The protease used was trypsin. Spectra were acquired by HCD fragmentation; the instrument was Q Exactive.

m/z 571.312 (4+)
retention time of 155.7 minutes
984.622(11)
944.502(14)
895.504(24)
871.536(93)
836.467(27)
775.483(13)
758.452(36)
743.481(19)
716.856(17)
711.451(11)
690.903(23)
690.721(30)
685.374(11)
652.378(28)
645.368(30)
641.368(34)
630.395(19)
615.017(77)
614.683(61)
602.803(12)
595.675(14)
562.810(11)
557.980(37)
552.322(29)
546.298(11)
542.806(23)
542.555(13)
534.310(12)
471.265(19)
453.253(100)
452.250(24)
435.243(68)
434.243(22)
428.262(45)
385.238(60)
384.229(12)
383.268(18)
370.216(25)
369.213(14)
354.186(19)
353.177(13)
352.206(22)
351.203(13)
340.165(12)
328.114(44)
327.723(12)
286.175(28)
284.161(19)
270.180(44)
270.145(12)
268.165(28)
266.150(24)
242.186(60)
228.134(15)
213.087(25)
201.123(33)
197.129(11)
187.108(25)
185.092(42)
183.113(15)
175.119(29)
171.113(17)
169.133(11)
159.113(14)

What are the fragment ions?
y1 175.119
a2 185.092
b2 213.087
int GIG 228.134
int IGP 268.165
int VAV 270.180
y5++ 327.723
b3 328.114
y6++ 385.238
y20++++ 542.555
y20++++ M+1 542.806
y15+++ 557.980
y16+++ 595.675
y17+++ 614.683
y17+++ M+1 615.017
y11++ 641.368
y18+++ 652.378
y19+++ 690.721
y12++ 690.903
y15++ 836.467

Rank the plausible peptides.
DPDLGIGPHVAVQVDDRPLIR, 99%